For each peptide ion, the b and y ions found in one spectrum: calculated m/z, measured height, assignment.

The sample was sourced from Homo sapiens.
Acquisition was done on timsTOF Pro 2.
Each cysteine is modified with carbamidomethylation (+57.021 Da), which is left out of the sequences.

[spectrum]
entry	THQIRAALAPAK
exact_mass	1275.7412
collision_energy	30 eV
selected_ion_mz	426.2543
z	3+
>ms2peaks
315.203   327 = y3
367.172   624 = b3
386.240   580 = y4
389.720   809 = b7 2+
446.262   1000 = b8 2+
499.324   704 = y5
519.825   815 = y10 2+
707.395   432 = b6
778.432   315 = b7
891.516   327 = b8
910.583   346 = y9
962.553   426 = b9

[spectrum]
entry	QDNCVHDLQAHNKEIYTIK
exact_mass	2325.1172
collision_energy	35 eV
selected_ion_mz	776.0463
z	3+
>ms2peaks
518.166   890 = b4
555.735   76 = b9 2+
672.867   746 = y11 2+
754.294   356 = b6
766.435   848 = y6
786.923   356 = y13 2+
855.452   822 = y14 2+
894.529   619 = y7
901.916   491 = b15 2+
904.986   602 = y15 2+
983.447   305 = b16 2+
1008.572   704 = y8
1042.023   966 = y17 2+
1090.513   1000 = b18 2+
1110.463   754 = b9
1181.500   796 = b10

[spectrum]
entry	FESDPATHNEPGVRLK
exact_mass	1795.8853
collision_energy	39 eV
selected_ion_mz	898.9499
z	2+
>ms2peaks
669.441   884 = y6
748.315   348 = b7
1049.585   942 = y9
1128.459   1000 = b10
1318.723   536 = y12

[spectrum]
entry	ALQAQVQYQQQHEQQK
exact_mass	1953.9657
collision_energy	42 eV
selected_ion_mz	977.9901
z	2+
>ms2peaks
313.187   1000 = b3
902.473   348 = b8
1053.507   116 = y8
1216.571   632 = y9
1344.629   264 = y10

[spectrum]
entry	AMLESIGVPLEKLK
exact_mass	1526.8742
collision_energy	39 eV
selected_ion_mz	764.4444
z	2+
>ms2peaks
260.197   305 = y2
316.169   610 = b3
388.292   350 = y3
445.212   538 = b4
517.334   269 = y4
532.244   399 = b5
630.419   63 = y5
645.328   610 = b6
702.349   390 = b7
727.471   1000 = y6
801.417   583 = b8
826.540   273 = y7
883.561   511 = y8
996.645   628 = y9
1083.677   493 = y10
1212.720   350 = y11
1325.804   265 = y12
1381.776   112 = b13

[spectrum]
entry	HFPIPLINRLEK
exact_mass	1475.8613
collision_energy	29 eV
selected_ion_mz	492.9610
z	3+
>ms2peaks
285.135   46 = b2
491.806   584 = y8 2+
495.271   401 = b4
544.822   787 = b9 2+
596.874   467 = y10 2+
659.383   350 = y5
665.885   427 = b11 2+
705.408   523 = b6
772.468   1000 = y6
885.552   756 = y7
982.604   427 = y8

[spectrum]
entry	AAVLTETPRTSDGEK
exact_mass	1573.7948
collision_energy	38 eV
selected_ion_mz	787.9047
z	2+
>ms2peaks
889.437   705 = y8
990.485   261 = y9
1119.528   670 = y10
1220.575   727 = y11
1242.632   1000 = b12
1333.659   909 = y12
1432.728   205 = y13

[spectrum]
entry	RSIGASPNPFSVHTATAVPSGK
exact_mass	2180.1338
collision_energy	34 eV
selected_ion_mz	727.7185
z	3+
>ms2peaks
484.762   931 = y10 2+
487.287   696 = y5
558.325   87 = y6
726.373   982 = b14 2+
730.409   922 = y8
783.411   400 = b8
831.457   557 = y9
847.934   922 = b17 2+
897.468   1000 = b18 2+
968.516   696 = y10
969.508   792 = y20 2+
1013.024   609 = y21 2+
1027.532   496 = b10
1067.584   817 = y11
1154.616   330 = y12
1213.632   669 = b12

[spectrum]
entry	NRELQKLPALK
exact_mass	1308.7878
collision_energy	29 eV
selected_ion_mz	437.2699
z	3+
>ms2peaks
260.197   909 = y2
331.234   492 = y3
400.194   1000 = b3
428.287   848 = y4
441.761   452 = b7 2+
490.288   767 = b8 2+
513.278   568 = b4
525.806   574 = b9 2+
541.371   386 = y5
641.337   670 = b5
669.466   325 = y6
769.432   340 = b6
882.516   137 = b7
1039.651   193 = y9
1050.605   300 = b9